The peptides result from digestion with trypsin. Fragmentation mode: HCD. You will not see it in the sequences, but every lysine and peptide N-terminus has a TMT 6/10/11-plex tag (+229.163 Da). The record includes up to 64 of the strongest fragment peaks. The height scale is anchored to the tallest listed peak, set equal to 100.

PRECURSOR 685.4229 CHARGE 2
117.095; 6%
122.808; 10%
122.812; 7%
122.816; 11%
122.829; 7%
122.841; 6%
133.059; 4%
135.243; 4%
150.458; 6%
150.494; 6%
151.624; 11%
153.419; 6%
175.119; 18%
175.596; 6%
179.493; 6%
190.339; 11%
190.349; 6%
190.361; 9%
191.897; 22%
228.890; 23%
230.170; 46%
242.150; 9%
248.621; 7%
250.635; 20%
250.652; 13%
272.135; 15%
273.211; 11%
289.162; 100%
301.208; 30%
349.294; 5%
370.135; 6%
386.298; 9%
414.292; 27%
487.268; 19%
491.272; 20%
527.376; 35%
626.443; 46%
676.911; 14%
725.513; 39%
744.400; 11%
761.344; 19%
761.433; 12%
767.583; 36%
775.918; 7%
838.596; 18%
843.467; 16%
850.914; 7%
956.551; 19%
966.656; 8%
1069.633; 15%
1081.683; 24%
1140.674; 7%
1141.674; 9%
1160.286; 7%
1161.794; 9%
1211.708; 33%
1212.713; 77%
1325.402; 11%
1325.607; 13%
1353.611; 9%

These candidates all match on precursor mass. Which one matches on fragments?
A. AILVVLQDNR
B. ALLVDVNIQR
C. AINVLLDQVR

A: AILVVLQDNR.

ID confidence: 0.99
Identified fragments:
- 289.162: y2
- 626.443: b4
- 230.170: cleaved tag
- 725.513: b5
- 527.376: b3
- 301.208: b1
- 414.292: b2
- 1081.683: b8
- 956.551: y8
- 175.119: y1
- 838.596: b6
- 843.467: y7
- 272.135: y2-NH3
- 1069.633: y9
- 676.911: p-NH3++
- 273.211: a1
- 744.400: y6
- 242.150: LQ internal
- 386.298: a2
- 966.656: b7